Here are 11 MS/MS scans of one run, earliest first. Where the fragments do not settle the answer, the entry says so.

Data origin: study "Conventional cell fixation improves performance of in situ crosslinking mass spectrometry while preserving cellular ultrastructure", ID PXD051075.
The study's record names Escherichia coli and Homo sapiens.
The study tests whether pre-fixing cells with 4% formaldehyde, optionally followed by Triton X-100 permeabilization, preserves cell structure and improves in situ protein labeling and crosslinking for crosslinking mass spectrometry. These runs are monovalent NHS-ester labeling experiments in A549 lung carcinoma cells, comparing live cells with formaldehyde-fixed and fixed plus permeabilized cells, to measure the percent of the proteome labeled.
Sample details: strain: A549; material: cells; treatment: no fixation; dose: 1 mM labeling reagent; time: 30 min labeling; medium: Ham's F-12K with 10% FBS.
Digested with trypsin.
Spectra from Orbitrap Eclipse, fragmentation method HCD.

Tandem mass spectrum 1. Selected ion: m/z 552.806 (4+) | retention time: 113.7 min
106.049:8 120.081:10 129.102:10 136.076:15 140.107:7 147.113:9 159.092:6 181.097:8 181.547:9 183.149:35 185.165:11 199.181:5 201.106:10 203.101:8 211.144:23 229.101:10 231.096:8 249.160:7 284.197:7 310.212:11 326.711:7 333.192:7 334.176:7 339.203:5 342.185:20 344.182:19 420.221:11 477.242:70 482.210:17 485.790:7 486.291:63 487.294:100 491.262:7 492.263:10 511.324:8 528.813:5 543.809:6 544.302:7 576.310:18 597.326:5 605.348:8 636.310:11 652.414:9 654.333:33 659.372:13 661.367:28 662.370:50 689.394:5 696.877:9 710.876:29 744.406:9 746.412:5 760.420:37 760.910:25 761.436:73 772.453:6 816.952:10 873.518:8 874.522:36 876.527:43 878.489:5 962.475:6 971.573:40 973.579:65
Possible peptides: {"DAK[Propionyl]LDKSQIHDIVLVGGSTR": 0.20, "DAKLDK[Propionyl]SQIHDIVLVGGSTR": 0.15}
Ion assignments for the first candidate:
106.049 8 unassigned
120.081 10 unassigned
129.102 10 unassigned
136.076 15 unassigned
140.107 7 unassigned
147.113 9 unassigned
159.092 6 unassigned
181.097 8 unassigned
181.547 9 unassigned
183.149 35 unassigned
185.165 11 unassigned
199.181 5 unassigned
201.106 10 unassigned
203.101 8 unassigned
211.144 23 unassigned
229.101 10 unassigned
231.096 8 unassigned
249.160 7 unassigned
284.197 7 unassigned
310.212 11 unassigned
326.711 7 unassigned
333.192 7 unassigned
334.176 7 unassigned
339.203 5 unassigned
342.185 20 unassigned
344.182 19 unassigned
420.221 11 y4
477.242 70 y5
482.210 17 unassigned
485.790 7 unassigned
486.291 63 unassigned
487.294 100 unassigned
491.262 7 unassigned
492.263 10 unassigned
511.324 8 unassigned
528.813 5 unassigned
543.809 6 unassigned
544.302 7 unassigned
576.310 18 y6
597.326 5 unassigned
605.348 8 unassigned
636.310 11 unassigned
652.414 9 unassigned
654.333 33 b11^2
659.372 13 unassigned
661.367 28 unassigned
662.370 50 unassigned
689.394 5 y7
696.877 9 unassigned
710.876 29 b12^2
744.406 9 unassigned
746.412 5 unassigned
760.420 37 unassigned
760.910 25 unassigned
761.436 73 unassigned
772.453 6 unassigned
816.952 10 b14^2
873.518 8 unassigned
874.522 36 unassigned
876.527 43 unassigned
878.489 5 unassigned
962.475 6 unassigned
971.573 40 unassigned
973.579 65 unassigned

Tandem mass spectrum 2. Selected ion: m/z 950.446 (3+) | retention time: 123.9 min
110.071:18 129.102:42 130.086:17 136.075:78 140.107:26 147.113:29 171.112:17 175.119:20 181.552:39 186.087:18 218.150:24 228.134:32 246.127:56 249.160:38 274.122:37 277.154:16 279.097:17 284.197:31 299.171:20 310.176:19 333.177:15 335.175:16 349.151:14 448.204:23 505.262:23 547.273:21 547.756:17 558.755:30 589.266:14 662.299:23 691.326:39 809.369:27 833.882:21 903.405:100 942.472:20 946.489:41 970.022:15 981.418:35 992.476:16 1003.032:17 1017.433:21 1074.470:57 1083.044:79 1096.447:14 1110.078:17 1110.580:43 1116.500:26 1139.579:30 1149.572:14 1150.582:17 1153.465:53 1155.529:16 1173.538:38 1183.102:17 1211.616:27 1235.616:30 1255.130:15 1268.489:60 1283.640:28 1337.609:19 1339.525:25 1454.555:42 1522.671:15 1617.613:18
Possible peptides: {"C[Carbamidomethyl]ISEVQAN[Deamidated]NVVLGQYVGNPDGEGEATK": 0.55, "C[Carbamidomethyl]ISEVQANN[Deamidated]VVLGQYVGNPDGEGEATK": 0.25, "C[Carbamidomethyl]ISEVQ[Deamidated]ANNVVLGQYVGNPDGEGEATK": 0.05}
Species: Homo sapiens
Ion assignments for the first candidate:
110.071 18 unassigned
129.102 42 y1-H2O
130.086 17 y1-NH3
136.075 78 immonium Y
140.107 26 unassigned
147.113 29 y1
171.112 17 unassigned
175.119 20 unassigned
181.552 39 unassigned
186.087 18 unassigned
218.150 24 unassigned
228.134 32 unassigned
246.127 56 a2
249.160 38 unassigned
274.122 37 b2
277.154 16 unassigned
279.097 17 unassigned
284.197 31 unassigned
299.171 20 int. VQA
310.176 19 unassigned
333.177 15 unassigned
335.175 16 unassigned
349.151 14 int. GQY
448.204 23 unassigned
505.262 23 y5
547.273 21 unassigned
547.756 17 unassigned
558.755 30 unassigned
589.266 14 b5
662.299 23 unassigned
691.326 39 y7
809.369 27 y16-NH3^2
833.882 21 unassigned
903.405 100 unassigned
942.472 20 unassigned
946.489 41 unassigned
970.022 15 unassigned
981.418 35 unassigned
992.476 16 unassigned
1003.032 17 unassigned
1017.433 21 b9
1074.470 57 y11
1083.044 79 unassigned
1096.447 14 unassigned
1110.078 17 unassigned
1110.580 43 unassigned
1116.500 26 b10
1139.579 30 unassigned
1149.572 14 unassigned
1150.582 17 unassigned
1153.465 53 unassigned
1155.529 16 y12-H2O
1173.538 38 y12
1183.102 17 unassigned
1211.616 27 unassigned
1235.616 30 unassigned
1255.130 15 unassigned
1268.489 60 unassigned
1283.640 28 unassigned
1337.609 19 unassigned
1339.525 25 unassigned
1454.555 42 unassigned
1522.671 15 unassigned
1617.613 18 unassigned

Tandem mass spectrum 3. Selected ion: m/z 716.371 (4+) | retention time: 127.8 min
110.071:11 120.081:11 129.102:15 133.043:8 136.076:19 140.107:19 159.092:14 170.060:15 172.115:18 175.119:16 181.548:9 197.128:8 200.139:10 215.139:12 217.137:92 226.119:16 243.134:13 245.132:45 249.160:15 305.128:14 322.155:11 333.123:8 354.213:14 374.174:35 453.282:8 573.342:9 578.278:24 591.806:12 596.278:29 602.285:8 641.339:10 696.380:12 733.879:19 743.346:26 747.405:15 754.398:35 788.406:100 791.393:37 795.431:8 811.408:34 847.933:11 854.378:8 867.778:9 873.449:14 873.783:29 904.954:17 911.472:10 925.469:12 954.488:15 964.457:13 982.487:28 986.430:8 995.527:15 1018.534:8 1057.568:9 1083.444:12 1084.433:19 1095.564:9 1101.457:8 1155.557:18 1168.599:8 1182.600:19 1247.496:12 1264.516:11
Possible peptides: {"MLEIDPQKVNIN[Deamidated]GGAVSLGHPIGMSGAR": 0.98}
Molecular formula: C122H204N36O39S2
Calculated mass: 2861.4528 Da
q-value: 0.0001
Species: Homo sapiens
Ion assignments:
110.071 11 immonium H
120.081 11 unassigned
129.102 15 unassigned
133.043 8 unassigned
136.076 19 unassigned
140.107 19 unassigned
159.092 14 unassigned
170.060 15 unassigned
172.115 18 unassigned
175.119 16 y1
181.548 9 unassigned
197.128 8 unassigned
200.139 10 unassigned
215.139 12 int. LE-CO
217.137 92 a2
226.119 16 int. PQ
243.134 13 int. LE
245.132 45 b2
249.160 15 unassigned
305.128 14 unassigned
322.155 11 unassigned
333.123 8 int. GMSG
354.213 14 int. PQK
374.174 35 b3
453.282 8 int. PQKV
573.342 9 unassigned
578.278 24 unassigned
591.806 12 y12^2
596.278 29 unassigned
602.285 8 b5
641.339 10 unassigned
696.380 12 unassigned
733.879 19 y16^2
743.346 26 unassigned
747.405 15 unassigned
754.398 35 y23^3
788.406 100 y8
791.393 37 b15^2
795.431 8 unassigned
811.408 34 unassigned
847.933 11 y18^2
854.378 8 unassigned
867.778 9 unassigned
873.449 14 y26^3
873.783 29 y26^3+i
904.954 17 y19^2
911.472 10 unassigned
925.469 12 y9
954.488 15 y20^2
964.457 13 unassigned
982.487 28 y10
986.430 8 unassigned
995.527 15 unassigned
1018.534 8 y21^2
1057.568 9 unassigned
1083.444 12 unassigned
1084.433 19 unassigned
1095.564 9 y11
1101.457 8 unassigned
1155.557 18 unassigned
1168.599 8 b10
1182.600 19 y12
1247.496 12 unassigned
1264.516 11 unassigned

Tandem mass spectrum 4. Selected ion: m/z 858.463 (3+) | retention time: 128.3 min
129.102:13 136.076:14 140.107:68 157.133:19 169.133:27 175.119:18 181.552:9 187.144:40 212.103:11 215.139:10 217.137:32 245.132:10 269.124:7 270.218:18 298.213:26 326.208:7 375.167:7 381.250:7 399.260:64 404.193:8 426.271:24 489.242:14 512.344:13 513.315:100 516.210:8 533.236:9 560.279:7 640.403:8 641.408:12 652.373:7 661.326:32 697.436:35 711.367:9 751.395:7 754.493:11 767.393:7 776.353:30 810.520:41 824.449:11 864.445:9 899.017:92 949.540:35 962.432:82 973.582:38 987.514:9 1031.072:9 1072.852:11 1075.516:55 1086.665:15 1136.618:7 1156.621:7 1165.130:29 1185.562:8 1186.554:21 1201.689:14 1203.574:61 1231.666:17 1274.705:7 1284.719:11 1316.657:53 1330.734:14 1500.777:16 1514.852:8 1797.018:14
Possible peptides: {"IMGPNYTPGKK[Propionyl]EDLYLK[Propionyl]PIQR": 0.80, "IMGPNYTPGK[Propionyl]KEDLYLK[Propionyl]PIQR": 0.10}
Species: Homo sapiens
Ion assignments for the first candidate:
129.102 13 unassigned
136.076 14 immonium Y
140.107 68 unassigned
157.133 19 unassigned
169.133 27 unassigned
175.119 18 y1
181.552 9 unassigned
187.144 40 unassigned
212.103 11 unassigned
215.139 10 unassigned
217.137 32 a2
245.132 10 b2
269.124 7 int. GPN
270.218 18 unassigned
298.213 26 unassigned
326.208 7 unassigned
375.167 7 int. PNY
381.250 7 unassigned
399.260 64 unassigned
404.193 8 unassigned
426.271 24 unassigned
489.242 14 unassigned
512.344 13 unassigned
513.315 100 y4
516.210 8 unassigned
533.236 9 unassigned
560.279 7 unassigned
640.403 8 unassigned
641.408 12 unassigned
652.373 7 unassigned
661.326 32 unassigned
697.436 35 y5
711.367 9 int. PGKK[Propionyl]ED
751.395 7 unassigned
754.493 11 unassigned
767.393 7 unassigned
776.353 30 unassigned
810.520 41 y6
824.449 11 unassigned
864.445 9 unassigned
899.017 92 y14^2
949.540 35 y15^2
962.432 82 unassigned
973.582 38 y7
987.514 9 unassigned
1031.072 9 y16^2
1072.852 11 unassigned
1075.516 55 unassigned
1086.665 15 y8
1136.618 7 y18^2
1156.621 7 y19-NH3^2
1165.130 29 y19^2
1185.562 8 unassigned
1186.554 21 unassigned
1201.689 14 y9
1203.574 61 unassigned
1231.666 17 unassigned
1274.705 7 unassigned
1284.719 11 unassigned
1316.657 53 unassigned
1330.734 14 y10
1500.777 16 unassigned
1514.852 8 y11
1797.018 14 y14

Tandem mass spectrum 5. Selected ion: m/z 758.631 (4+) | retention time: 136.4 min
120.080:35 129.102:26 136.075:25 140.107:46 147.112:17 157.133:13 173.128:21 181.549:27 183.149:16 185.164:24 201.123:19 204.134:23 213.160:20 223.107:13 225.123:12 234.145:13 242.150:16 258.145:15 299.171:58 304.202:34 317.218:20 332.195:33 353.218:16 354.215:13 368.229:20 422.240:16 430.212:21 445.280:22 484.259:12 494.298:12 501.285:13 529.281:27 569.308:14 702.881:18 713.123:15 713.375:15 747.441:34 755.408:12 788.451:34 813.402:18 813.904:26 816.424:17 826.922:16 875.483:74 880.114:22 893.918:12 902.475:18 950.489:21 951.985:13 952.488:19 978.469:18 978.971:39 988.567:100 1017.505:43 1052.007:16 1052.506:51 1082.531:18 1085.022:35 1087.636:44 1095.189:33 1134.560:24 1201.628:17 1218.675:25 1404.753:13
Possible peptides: {"K[Propionyl]FIQENIFGIC[Carbamidomethyl]PHMTEDNKDLIQGK": 0.40}
Ion assignments:
120.080 35 immonium F
129.102 26 y1-H2O
136.075 25 unassigned
140.107 46 unassigned
147.112 17 y1
157.133 13 a1
173.128 21 unassigned
181.549 27 unassigned
183.149 16 unassigned
185.164 24 unassigned
201.123 19 unassigned
204.134 23 y2
213.160 20 unassigned
223.107 13 unassigned
225.123 12 unassigned
234.145 13 unassigned
242.150 16 unassigned
258.145 15 unassigned
299.171 58 unassigned
304.202 34 a2
317.218 20 unassigned
332.195 33 b2
353.218 16 unassigned
354.215 13 unassigned
368.229 20 unassigned
422.240 16 unassigned
430.212 21 unassigned
445.280 22 b3
484.259 12 unassigned
494.298 12 unassigned
501.285 13 unassigned
529.281 27 unassigned
569.308 14 unassigned
702.881 18 unassigned
713.123 15 unassigned
713.375 15 unassigned
747.441 34 unassigned
755.408 12 unassigned
788.451 34 unassigned
813.402 18 y14^2
813.904 26 y14^2+i
816.424 17 b6
826.922 16 unassigned
875.483 74 unassigned
880.114 22 unassigned
893.918 12 unassigned
902.475 18 unassigned
950.489 21 unassigned
951.985 13 unassigned
952.488 19 unassigned
978.469 18 y17^2
978.971 39 y17^2+i
988.567 100 unassigned
1017.505 43 unassigned
1052.007 16 y18^2
1052.506 51 unassigned
1082.531 18 unassigned
1085.022 35 unassigned
1087.636 44 unassigned
1095.189 33 unassigned
1134.560 24 unassigned
1201.628 17 unassigned
1218.675 25 unassigned
1404.753 13 unassigned

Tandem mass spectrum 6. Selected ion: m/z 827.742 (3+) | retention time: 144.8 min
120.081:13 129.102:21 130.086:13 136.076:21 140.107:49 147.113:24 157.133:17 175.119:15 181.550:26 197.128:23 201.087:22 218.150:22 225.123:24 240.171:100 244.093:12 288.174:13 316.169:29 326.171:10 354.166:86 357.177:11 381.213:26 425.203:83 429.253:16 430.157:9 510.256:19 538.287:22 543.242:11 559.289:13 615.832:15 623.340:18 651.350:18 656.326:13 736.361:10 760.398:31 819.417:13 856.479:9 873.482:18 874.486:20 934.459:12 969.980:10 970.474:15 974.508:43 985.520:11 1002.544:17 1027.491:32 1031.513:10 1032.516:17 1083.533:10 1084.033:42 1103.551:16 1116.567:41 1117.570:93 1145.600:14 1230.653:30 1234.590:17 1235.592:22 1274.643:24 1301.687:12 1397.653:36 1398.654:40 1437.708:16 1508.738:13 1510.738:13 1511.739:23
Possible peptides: {"K[Propionyl]MIDAGDALIYMEPEKQVMSR": 0.40}
Ion assignments:
120.081 13 unassigned
129.102 21 unassigned
130.086 13 unassigned
136.076 21 immonium Y
140.107 49 unassigned
147.113 24 unassigned
157.133 17 a1
175.119 15 y1
181.550 26 unassigned
197.128 23 unassigned
201.087 22 unassigned
218.150 22 unassigned
225.123 24 unassigned
240.171 100 unassigned
244.093 12 unassigned
288.174 13 a2
316.169 29 b2
326.171 10 unassigned
354.166 86 unassigned
357.177 11 unassigned
381.213 26 unassigned
425.203 83 unassigned
429.253 16 b3
430.157 9 unassigned
510.256 19 unassigned
538.287 22 unassigned
543.242 11 unassigned
559.289 13 unassigned
615.832 15 unassigned
623.340 18 unassigned
651.350 18 unassigned
656.326 13 unassigned
736.361 10 unassigned
760.398 31 unassigned
819.417 13 unassigned
856.479 9 unassigned
873.482 18 unassigned
874.486 20 unassigned
934.459 12 unassigned
969.980 10 unassigned
970.474 15 unassigned
974.508 43 y8
985.520 11 unassigned
1002.544 17 unassigned
1027.491 32 unassigned
1031.513 10 unassigned
1032.516 17 unassigned
1083.533 10 y19^2
1084.033 42 unassigned
1103.551 16 y9
1116.567 41 unassigned
1117.570 93 unassigned
1145.600 14 unassigned
1230.653 30 unassigned
1234.590 17 y10
1235.592 22 y10+i
1274.643 24 unassigned
1301.687 12 unassigned
1397.653 36 y11
1398.654 40 y11+i
1437.708 16 unassigned
1508.738 13 unassigned
1510.738 13 y12
1511.739 23 y12+i

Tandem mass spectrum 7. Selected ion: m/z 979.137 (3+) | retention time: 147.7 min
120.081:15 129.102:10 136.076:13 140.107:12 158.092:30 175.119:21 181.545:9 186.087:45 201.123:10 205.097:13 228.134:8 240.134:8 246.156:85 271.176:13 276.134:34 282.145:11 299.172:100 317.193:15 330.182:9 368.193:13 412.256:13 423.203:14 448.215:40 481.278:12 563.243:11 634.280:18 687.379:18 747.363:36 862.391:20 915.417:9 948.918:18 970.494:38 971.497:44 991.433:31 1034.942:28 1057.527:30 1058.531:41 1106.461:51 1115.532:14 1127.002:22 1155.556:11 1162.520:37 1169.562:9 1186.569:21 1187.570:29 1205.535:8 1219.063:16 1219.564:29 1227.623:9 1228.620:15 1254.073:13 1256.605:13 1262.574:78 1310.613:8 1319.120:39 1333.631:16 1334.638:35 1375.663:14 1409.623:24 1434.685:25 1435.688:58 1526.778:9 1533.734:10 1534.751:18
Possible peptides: {"NALLSLAK[Carbamidomethyl]GDRSEDFGVNEDLADSDAR": 0.45, "NALLSLAKGDRSED[Carbamidomethyl]FGVNEDLADSDAR": 0.10, "NALLSLAKGD[Carbamidomethyl]RSEDFGVNEDLADSDAR": 0.10, "NALLSLAKGDRSE[Carbamidomethyl]DFGVNEDLADSDAR": 0.05}
Ion assignments for the first candidate:
120.081 15 immonium F
129.102 10 unassigned
136.076 13 unassigned
140.107 12 unassigned
158.092 30 a2
175.119 21 y1
181.545 9 unassigned
186.087 45 b2
201.123 10 int. LS
205.097 13 int. FG
228.134 8 unassigned
240.134 8 unassigned
246.156 85 y2
271.176 13 a3
276.134 34 unassigned
282.145 11 b3-NH3
299.172 100 b3
317.193 15 unassigned
330.182 9 unassigned
368.193 13 unassigned
412.256 13 b4
423.203 14 unassigned
448.215 40 y4
481.278 12 b5-H2O
563.243 11 y5
634.280 18 y6
687.379 18 unassigned
747.363 36 y7
862.391 20 y8
915.417 9 unassigned
948.918 18 unassigned
970.494 38 unassigned
971.497 44 unassigned
991.433 31 y9
1034.942 28 unassigned
1057.527 30 unassigned
1058.531 41 unassigned
1106.461 51 unassigned
1115.532 14 unassigned
1127.002 22 y20^2
1155.556 11 unassigned
1162.520 37 y21^2
1169.562 9 unassigned
1186.569 21 unassigned
1187.570 29 unassigned
1205.535 8 unassigned
1219.063 16 y22^2
1219.564 29 y22^2+i
1227.623 9 unassigned
1228.620 15 unassigned
1254.073 13 y23-NH3^2
1256.605 13 unassigned
1262.574 78 y23^2
1310.613 8 y24-NH3^2
1319.120 39 y24^2
1333.631 16 unassigned
1334.638 35 unassigned
1375.663 14 y25^2
1409.623 24 unassigned
1434.685 25 unassigned
1435.688 58 unassigned
1526.778 9 unassigned
1533.734 10 unassigned
1534.751 18 unassigned

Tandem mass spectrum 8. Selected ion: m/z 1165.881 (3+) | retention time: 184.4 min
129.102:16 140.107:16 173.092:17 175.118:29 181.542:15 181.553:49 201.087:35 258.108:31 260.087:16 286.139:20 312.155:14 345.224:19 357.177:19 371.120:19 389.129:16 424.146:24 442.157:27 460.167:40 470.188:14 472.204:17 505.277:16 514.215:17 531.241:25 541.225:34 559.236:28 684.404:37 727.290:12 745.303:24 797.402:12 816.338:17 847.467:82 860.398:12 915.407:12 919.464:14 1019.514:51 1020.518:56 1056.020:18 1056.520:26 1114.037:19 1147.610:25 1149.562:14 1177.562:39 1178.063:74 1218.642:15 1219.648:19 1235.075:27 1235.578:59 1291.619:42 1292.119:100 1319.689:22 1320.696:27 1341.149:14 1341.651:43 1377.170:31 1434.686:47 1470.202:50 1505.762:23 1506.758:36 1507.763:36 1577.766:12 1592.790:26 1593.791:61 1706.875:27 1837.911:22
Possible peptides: no reliable match

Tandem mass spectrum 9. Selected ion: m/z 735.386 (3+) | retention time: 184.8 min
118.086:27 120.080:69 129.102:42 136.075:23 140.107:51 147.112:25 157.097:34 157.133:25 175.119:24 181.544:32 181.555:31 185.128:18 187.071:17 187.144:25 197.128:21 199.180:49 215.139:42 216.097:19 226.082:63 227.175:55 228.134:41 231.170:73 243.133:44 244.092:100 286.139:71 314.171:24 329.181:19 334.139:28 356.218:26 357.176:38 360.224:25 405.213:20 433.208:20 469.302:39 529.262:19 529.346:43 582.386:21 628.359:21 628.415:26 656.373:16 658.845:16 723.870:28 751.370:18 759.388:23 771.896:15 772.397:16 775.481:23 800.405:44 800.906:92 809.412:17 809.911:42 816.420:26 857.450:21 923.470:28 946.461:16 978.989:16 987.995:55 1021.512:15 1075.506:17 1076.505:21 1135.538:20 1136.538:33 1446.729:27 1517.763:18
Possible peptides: {"VGEFSGANK[Propionyl]EKLEATINELV": 0.35}
Ion assignments:
118.086 27 y1
120.080 69 immonium F
129.102 42 a2
136.075 23 unassigned
140.107 51 unassigned
147.112 25 unassigned
157.097 34 b2
157.133 25 unassigned
175.119 24 unassigned
181.544 32 unassigned
181.555 31 unassigned
185.128 18 unassigned
187.071 17 unassigned
187.144 25 unassigned
197.128 21 unassigned
199.180 49 unassigned
215.139 42 unassigned
216.097 19 int. SGA
226.082 63 unassigned
227.175 55 unassigned
228.134 41 unassigned
231.170 73 y2
243.133 44 unassigned
244.092 100 unassigned
286.139 71 b3
314.171 24 int. LEA
329.181 19 int. TIN
334.139 28 int. GEF
356.218 26 unassigned
357.176 38 int. INE
360.224 25 unassigned
405.213 20 a4
433.208 20 b4
469.302 39 unassigned
529.262 19 unassigned
529.346 43 unassigned
582.386 21 unassigned
628.359 21 unassigned
628.415 26 unassigned
656.373 16 unassigned
658.845 16 b12^2
723.870 28 unassigned
751.370 18 unassigned
759.388 23 unassigned
771.896 15 unassigned
772.397 16 unassigned
775.481 23 unassigned
800.405 44 b15-H2O^2
800.906 92 unassigned
809.412 17 b15^2
809.911 42 unassigned
816.420 26 unassigned
857.450 21 unassigned
923.470 28 unassigned
946.461 16 b9
978.989 16 b18-NH3^2
987.995 55 unassigned
1021.512 15 unassigned
1075.506 17 b10
1076.505 21 b10+i
1135.538 20 unassigned
1136.538 33 unassigned
1446.729 27 unassigned
1517.763 18 unassigned

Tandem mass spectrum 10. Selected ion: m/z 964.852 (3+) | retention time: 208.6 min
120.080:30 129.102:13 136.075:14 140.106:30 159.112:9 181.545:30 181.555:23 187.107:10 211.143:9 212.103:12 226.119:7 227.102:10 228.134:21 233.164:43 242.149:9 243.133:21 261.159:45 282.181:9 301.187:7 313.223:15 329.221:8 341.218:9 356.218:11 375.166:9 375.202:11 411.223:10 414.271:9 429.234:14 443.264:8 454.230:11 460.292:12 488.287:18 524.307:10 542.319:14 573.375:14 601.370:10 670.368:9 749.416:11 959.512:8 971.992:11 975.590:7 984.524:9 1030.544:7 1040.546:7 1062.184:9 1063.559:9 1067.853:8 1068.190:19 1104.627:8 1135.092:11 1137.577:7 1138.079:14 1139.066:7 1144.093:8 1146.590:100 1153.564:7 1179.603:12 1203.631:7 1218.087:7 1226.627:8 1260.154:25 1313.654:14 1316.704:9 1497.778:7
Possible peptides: {"LFIGGLPNYLN[Deamidated]DDQVKELLTSFGPLK": 0.50, "LFIGGLPN[Deamidated]YLNDDQVKELLTSFGPLK": 0.30}
Ion assignments for the first candidate:
120.080 30 immonium F
129.102 13 y1-H2O
136.075 14 immonium Y
140.106 30 unassigned
159.112 9 unassigned
181.545 30 unassigned
181.555 23 unassigned
187.107 10 unassigned
211.143 9 int. LP
212.103 12 int. PN
226.119 7 unassigned
227.102 10 unassigned
228.134 21 int. QV
233.164 43 a2
242.149 9 unassigned
243.133 21 int. EL
261.159 45 b2
282.181 9 unassigned
301.187 7 unassigned
313.223 15 unassigned
329.221 8 unassigned
341.218 9 int. IGGL
356.218 11 int. ELL
375.166 9 int. PNY
375.202 11 int. FIGG
411.223 10 unassigned
414.271 9 y4
429.234 14 unassigned
443.264 8 unassigned
454.230 11 unassigned
460.292 12 a5
488.287 18 b5
524.307 10 unassigned
542.319 14 unassigned
573.375 14 a6
601.370 10 b6
670.368 9 unassigned
749.416 11 y7
959.512 8 y17^2
971.992 11 unassigned
975.590 7 y9
984.524 9 unassigned
1030.544 7 unassigned
1040.546 7 unassigned
1062.184 9 unassigned
1063.559 9 b19-H2O^2
1067.853 8 unassigned
1068.190 19 unassigned
1104.627 8 y10
1135.092 11 unassigned
1137.577 7 y20-H2O^2
1138.079 14 y20-NH3^2
1139.066 7 unassigned
1144.093 8 unassigned
1146.590 100 y20^2
1153.564 7 unassigned
1179.603 12 unassigned
1203.631 7 b11
1218.087 7 unassigned
1226.627 8 unassigned
1260.154 25 y23^2
1313.654 14 unassigned
1316.704 9 y24^2
1497.778 7 unassigned

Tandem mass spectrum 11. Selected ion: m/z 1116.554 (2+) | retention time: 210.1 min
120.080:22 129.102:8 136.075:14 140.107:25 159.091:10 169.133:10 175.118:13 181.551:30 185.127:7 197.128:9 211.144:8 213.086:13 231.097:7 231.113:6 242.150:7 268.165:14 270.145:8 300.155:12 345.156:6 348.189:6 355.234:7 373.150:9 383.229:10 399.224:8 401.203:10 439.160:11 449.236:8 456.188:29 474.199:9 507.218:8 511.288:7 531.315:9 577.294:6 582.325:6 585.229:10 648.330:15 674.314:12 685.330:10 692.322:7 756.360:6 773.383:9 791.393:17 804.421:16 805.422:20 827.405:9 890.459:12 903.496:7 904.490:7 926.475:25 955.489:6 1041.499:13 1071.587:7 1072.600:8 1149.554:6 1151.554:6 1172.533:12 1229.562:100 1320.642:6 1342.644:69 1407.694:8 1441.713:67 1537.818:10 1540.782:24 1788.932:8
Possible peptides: {"AGYTDK[Propionyl]VVIGMDVAASEFFR": 0.90}
Molecular formula: C101H154N24O31S
Calculated mass: 2231.0933 Da
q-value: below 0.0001
Species: Homo sapiens
Ion assignments:
120.080 22 immonium F
129.102 8 unassigned
136.075 14 immonium Y
140.107 25 unassigned
159.091 10 unassigned
169.133 10 unassigned
175.118 13 y1
181.551 30 unassigned
185.127 7 unassigned
197.128 9 unassigned
211.144 8 unassigned
213.086 13 unassigned
231.097 7 unassigned
231.113 6 unassigned
242.150 7 int. VAA
268.165 14 unassigned
270.145 8 unassigned
300.155 12 int. DK[Propionyl]
345.156 6 unassigned
348.189 6 unassigned
355.234 7 unassigned
373.150 9 unassigned
383.229 10 unassigned
399.224 8 int. DK[Propionyl]V
401.203 10 int. TDK[Propionyl]
439.160 11 unassigned
449.236 8 unassigned
456.188 29 unassigned
474.199 9 unassigned
507.218 8 unassigned
511.288 7 unassigned
531.315 9 unassigned
577.294 6 unassigned
582.325 6 unassigned
585.229 10 unassigned
648.330 15 unassigned
674.314 12 b6-H2O
685.330 10 y5
692.322 7 b6
756.360 6 y6
773.383 9 b7-H2O
791.393 17 b7
804.421 16 unassigned
805.422 20 unassigned
827.405 9 y7
890.459 12 b8
903.496 7 unassigned
904.490 7 unassigned
926.475 25 y8
955.489 6 unassigned
1041.499 13 y9
1071.587 7 unassigned
1072.600 8 unassigned
1149.554 6 unassigned
1151.554 6 unassigned
1172.533 12 y10
1229.562 100 y11
1320.642 6 unassigned
1342.644 69 y12
1407.694 8 unassigned
1441.713 67 y13
1537.818 10 unassigned
1540.782 24 y14
1788.932 8 unassigned